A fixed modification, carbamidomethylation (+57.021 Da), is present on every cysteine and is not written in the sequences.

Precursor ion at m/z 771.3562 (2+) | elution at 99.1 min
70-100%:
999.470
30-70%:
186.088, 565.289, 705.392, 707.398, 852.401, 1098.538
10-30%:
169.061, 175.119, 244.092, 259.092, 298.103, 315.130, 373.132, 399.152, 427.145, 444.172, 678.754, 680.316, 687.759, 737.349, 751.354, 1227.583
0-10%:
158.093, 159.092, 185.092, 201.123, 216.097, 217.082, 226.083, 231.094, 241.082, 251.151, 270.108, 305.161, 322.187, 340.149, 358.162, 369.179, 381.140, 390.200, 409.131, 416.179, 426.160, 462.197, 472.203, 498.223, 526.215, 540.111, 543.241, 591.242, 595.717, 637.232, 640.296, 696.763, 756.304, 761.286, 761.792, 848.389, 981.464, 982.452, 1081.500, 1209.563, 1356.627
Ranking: {"ANEEVFTADGWFR": "99%"}
Modified residues: none; Formula: C70H96N18O22; Cleavages seen: 10 of 12; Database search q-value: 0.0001; Source protein: Luciferin 4-monooxygenase (101747041, A0A8R1WI92); Residues: 430-442; Order taken from the database: A1-N2, G10-W11
Assignments: y8 (999.470); y4 (565.289); y7 (852.401); b2 (186.088); y9 (1098.538); b3 (315.130); y6 (751.354); b4 (444.172); y1 (175.119); b2-NH3 (169.061); y10 (1227.583); b3-NH3 (298.103); EE internal (259.092); b4-NH3 (427.145); NE internal (244.092); y5 (680.316); y11 (1356.627); EE-H2O internal (241.082); y2 (322.187); EEV internal (358.162); imm(W) (159.092); a2 (158.093); y2-NH3 (305.161); y8-H2O (981.464); NE-H2O internal (226.083); EEV-H2O internal (340.149); y8-NH3 (982.452); b5 (543.241); a4 (416.179); NEEV internal (472.203); b4-H2O (426.160); b5-NH3 (526.215); y10-H2O (1209.563); NE-CO internal (216.097)

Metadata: Sample organism: Bombyx mori. Sample conditions: material: whole animal; time: egg, freshly laid (white); stage: egg. Proteins were cut into peptides with trypsin. Data were collected with HCD fragmentation on Orbitrap Exploris 480.